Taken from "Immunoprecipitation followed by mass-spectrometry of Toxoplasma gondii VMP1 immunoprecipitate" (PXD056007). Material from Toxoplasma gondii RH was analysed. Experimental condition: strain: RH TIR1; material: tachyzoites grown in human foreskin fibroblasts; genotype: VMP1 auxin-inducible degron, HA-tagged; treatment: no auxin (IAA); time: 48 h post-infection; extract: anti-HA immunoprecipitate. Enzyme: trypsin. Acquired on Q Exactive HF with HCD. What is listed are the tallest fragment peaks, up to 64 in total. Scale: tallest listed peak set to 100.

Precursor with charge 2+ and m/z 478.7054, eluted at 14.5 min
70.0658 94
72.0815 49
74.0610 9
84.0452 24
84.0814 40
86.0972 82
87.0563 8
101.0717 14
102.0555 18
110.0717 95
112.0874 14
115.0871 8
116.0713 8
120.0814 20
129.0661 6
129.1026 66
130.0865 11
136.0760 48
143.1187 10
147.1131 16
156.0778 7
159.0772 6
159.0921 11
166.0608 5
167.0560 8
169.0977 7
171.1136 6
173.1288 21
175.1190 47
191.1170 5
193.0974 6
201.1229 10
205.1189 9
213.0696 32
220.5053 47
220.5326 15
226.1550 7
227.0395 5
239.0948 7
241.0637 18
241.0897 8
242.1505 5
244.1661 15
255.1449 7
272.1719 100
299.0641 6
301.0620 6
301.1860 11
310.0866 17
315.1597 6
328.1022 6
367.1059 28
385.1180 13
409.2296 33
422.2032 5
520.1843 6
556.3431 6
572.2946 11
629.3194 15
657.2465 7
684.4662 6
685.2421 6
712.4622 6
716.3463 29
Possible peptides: {"C(pyrocam)PSGYHPR": "75%"}
What each peak is: 272.17 is y2 | 110.07 is imm H | 70.07 is imm P | 136.08 is imm Y | 175.12 is y1 | 409.23 is y3 | 213.07 is a2 | 716.35 is y6 | 367.11 is b4-H2O | 241.06 is b2 | 310.09 is b3-H2O | 629.32 is y5 | 112.09 is imm R-NH3 | 385.12 is b4 | 572.29 is y4 | 255.14 is y2-NH3 | 657.25 is a6 | 315.16 is y5++ | 328.10 is b3 | 685.24 is b6